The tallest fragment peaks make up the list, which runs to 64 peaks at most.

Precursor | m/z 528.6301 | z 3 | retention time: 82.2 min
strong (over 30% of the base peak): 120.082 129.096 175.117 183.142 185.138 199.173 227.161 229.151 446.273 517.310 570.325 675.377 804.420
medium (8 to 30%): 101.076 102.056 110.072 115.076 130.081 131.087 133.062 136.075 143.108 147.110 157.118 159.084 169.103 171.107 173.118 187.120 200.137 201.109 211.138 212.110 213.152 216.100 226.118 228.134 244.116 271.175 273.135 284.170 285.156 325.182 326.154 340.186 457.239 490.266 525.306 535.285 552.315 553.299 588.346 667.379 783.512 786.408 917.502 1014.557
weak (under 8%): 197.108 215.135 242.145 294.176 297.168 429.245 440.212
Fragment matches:
Imm-E 102.056
y1 175.117
y2-NH3 271.175
int(PLE) 340.186
y4-NH3 429.245
y4 446.273
y5 517.310
b6-H2O 552.315
b6-NH3 553.299
b6 570.325
y6 588.346
b7 667.379
y7 675.377
y8-H2O 786.408
y8 804.420
y9 917.502
y10 1014.557
Best candidate: IIGATNPLESAAGTIR
Probability: 0.99
Modified residues: none; Elemental formula: C68H118N20O23; Mass error: +0.4 ppm; Matched intensity: 38%; Bond coverage: 8 of 15; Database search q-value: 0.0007; Source protein: Nucleoside diphosphate kinase (KY290_019527, A0ABQ7VHA0); Protein's organism: Solanum tuberosum

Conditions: This one is from Solanum tuberosum. Conditions of this sample: material: tuber tissue. The peptides result from digestion with trypsin. For these measurements the instrument was Q Exactive.